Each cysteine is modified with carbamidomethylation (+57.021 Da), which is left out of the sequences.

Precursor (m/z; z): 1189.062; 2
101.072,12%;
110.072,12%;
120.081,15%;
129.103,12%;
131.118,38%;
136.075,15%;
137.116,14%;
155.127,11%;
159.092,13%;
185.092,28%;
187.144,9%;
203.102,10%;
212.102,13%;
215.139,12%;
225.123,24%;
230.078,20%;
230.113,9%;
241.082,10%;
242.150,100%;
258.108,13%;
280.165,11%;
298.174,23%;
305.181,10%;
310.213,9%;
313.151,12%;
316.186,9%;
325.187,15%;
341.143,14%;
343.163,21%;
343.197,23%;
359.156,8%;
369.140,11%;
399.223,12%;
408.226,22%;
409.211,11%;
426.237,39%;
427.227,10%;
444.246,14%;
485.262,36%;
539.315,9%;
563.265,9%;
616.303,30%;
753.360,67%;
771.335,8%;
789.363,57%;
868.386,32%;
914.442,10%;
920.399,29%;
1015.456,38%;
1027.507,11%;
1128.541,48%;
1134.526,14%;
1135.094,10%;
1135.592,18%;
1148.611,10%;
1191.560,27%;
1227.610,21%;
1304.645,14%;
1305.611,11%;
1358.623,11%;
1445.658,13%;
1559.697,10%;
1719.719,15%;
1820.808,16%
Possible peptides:
#1 LQTTLTCNSMVLFDHMGCLK(+8.01), 0.99
Mods: a heavy SILAC label on K20
Molecular formula: C94[13C]6H165N25[15N]2O31S4
Monoisotopic mass: 2376.1190 Da
Share of listed intensity explained: 57%
Cleavages seen: 12 of 19
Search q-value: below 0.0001
Taxon: Homo sapiens
Observed mass: 2376.109 Da
Order not fixed by the main ion series: L1-Q2, T6-M10, G17-L19
Annotation: 101.072 immonium Q; 110.072 immonium H; 120.081 immonium F; 137.116 y1-H2O; 155.127 y1; 185.092 TT-H2O internal; 187.144 TL-CO internal; 203.102 TT internal; 212.102 QT-H2O internal; 215.139 TL internal; 225.123 b2-NH3; 230.113 QT internal; 242.150 b2; 298.174 TTL-H2O internal; 316.186 TTL internal; 325.187 b3-H2O; 343.197 b3; 426.237 b4-H2O; 444.246 b4; 485.262 y4; 539.315 b5-H2O; 616.303 y5; 753.360 y6; 868.386 y7; 914.442 b8-H2O; 1015.456 y8; 1128.541 y9; 1227.610 y10; 1820.808 y15

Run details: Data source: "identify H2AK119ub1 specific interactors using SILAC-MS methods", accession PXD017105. The sample derives from Homo sapiens. Sample conditions: strain: HEK293T; material: nuclear extract pull-down; extract: mononucleosome pull-down, in-gel digest; bait: H2AK119ub1 mononucleosome and unmodified H2A mononucleosome mixed. The protease used was trypsin. Precursors were fragmented using HCD; instrument: Q Exactive.